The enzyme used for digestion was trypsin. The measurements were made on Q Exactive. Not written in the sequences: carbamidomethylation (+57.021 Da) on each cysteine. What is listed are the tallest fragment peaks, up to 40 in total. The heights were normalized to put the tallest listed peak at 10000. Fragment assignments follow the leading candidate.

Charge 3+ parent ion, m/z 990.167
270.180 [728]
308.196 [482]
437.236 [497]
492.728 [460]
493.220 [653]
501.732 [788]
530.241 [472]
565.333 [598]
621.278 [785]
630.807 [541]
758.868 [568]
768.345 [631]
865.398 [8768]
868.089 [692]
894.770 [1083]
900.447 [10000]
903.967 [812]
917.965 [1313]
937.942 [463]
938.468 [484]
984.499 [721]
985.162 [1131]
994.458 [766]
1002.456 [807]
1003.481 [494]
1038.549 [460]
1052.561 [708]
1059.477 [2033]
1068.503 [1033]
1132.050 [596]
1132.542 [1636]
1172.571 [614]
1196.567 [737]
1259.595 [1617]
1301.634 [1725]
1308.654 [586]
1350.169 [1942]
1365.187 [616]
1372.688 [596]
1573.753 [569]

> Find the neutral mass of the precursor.
2967.479 Da, obtained as 3 × (m/z − 1.00728).

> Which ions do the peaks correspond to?
493.220 = y4, 621.278 = y6, 768.345 = y7, 865.398 = y8, 1002.456 = y9, 501.732 = y9^2+, 1059.477 = y10, 530.241 = y10^2+, 1172.571 = y11, 1259.595 = y12, 1372.688 = y13, 758.868 = y15^2+, 1573.753 = y16, 994.458 = y19^2+, 1132.050 = y21^2+, 1196.567 = y22^2+, 1301.634 = y24^2+, 1350.169 = y25^2+, 900.447 = y25^3+, 270.180 = b3, 1052.561 = b20^2+, 492.728 = y9-18^2+, 1308.654 = b26-18^2+, 984.499 = p-17^3+, 308.196 = internal LPP, 437.236 = internal PPLE, 565.333 = internal PPLEK

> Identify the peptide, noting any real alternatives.
VGLPPLEKFNNWGGSLSLGHPFGATGCR, 0.99